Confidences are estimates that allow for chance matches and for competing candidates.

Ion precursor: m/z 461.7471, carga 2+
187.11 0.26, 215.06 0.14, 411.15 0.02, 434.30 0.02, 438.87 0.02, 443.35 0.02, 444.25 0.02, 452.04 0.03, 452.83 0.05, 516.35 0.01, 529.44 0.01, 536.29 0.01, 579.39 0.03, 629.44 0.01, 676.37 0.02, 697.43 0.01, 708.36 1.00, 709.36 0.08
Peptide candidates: {"TIGDEFIK": "very strong, 99%"}
Modifications: none | Theoretical neutral mass: 921.4807 Da | Precursor neutral mass: 921.480 Da | Residues whose order the peaks leave open: T1-I2, G3-K8
Fragment annotation: {"187.11": "a2", "215.06": "b2", "452.83": "prec-H2O²⁺", "708.36": "y6", "709.36": "y6 M+1"}

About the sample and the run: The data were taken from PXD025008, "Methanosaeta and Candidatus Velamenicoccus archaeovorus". Differential ultracentrifugation (10 000 S and 100 S), protein extraction, SDS-PAGE with 10 slices per lane, in-gel trypsin digestion, C18 ZipTip cleanup, Easy-nLC II nano-HPLC with LTQ Orbitrap Velos MS/MS. Recorded for this sample: run type: fraction series; organism: Methanosaeta and Candidatus Velamenicoccus archaeovorus (enrichment culture); material: cells; medium: methanogenic medium with limonene as carbon source; extract: 10 000 S pellet (10kS cells); fraction: gel slice 02. The digesting enzyme was trypsin. Precursors were fragmented using CID; instrument: LTQ Orbitrap Velos. MS2 resolution: low (0.5 m/z tolerance).